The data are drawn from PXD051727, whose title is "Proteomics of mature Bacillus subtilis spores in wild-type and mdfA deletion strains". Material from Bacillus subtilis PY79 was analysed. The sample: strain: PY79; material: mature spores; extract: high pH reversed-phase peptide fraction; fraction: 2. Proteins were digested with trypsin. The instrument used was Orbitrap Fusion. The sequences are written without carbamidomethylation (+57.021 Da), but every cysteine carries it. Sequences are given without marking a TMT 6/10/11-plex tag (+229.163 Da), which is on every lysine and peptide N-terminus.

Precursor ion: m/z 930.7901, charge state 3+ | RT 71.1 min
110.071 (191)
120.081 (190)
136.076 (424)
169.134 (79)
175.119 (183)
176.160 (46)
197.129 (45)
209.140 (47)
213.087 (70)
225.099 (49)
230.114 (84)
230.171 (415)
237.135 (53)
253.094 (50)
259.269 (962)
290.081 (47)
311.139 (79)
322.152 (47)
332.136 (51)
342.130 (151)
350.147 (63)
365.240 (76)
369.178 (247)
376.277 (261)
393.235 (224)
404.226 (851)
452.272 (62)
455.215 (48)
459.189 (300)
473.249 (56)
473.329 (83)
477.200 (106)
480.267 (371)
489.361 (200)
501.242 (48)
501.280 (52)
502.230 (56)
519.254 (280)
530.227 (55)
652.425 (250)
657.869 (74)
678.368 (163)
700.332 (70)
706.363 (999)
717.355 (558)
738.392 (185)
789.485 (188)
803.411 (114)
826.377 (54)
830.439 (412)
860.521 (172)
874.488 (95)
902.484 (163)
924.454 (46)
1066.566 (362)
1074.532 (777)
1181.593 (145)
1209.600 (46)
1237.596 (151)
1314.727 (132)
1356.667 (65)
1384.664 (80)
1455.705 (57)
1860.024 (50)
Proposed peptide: YSPEPVGDYFAGPN[Deamidated]HVLPTN[Deamidated]GTAR
Assignment confidence: 99%
Mods: deamidation on N14 and deamidation on N20
Calculated mass: 2789.3500 Da
Backbone bonds with an ion: 16 of 23
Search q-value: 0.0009
From protein: Histidinol dehydrogenase (hisD, O34651)
Measured neutral mass: 2789.348 Da
Order not shown by the fragments: P3-E4, G7-D8, G12-P13, H15-V16, P18-T19, G21-A23
Peak assignments:
b4+	706.363
y4+	404.226
b8+	1074.532
y7+	717.355
imm(Y)	136.076
cleaved tag	230.171
y8+	830.439
b2+	480.267
y10+	1066.566
y5+	519.254
int(PVGD)	369.178
b1+	393.235
imm(H)	110.071
imm(F)	120.081
y1+	175.119
a4+	678.368
b6+	902.484
b9+	1237.596
y11+	1181.593
b5+	803.411
a6+	874.488
int(GTA)	230.114
b10+	1384.664
int(YF)	311.139
int(PV-CO)	169.134
a1+	365.240
int(PN[Deamidated])	213.087
y7-NH3+	700.332
a10+	1356.667
int(PN[Deamidated]H)	350.147
a2+	452.272
b11+	1455.705
y5-NH3+	502.230
int(HV)	237.135
int(N[Deamidated]H)	253.094
int(N[Deamidated]H-CO)	225.099
y5-H2O+	501.242
int(HV-CO)	209.140
a9+	1209.600
int(PV)	197.129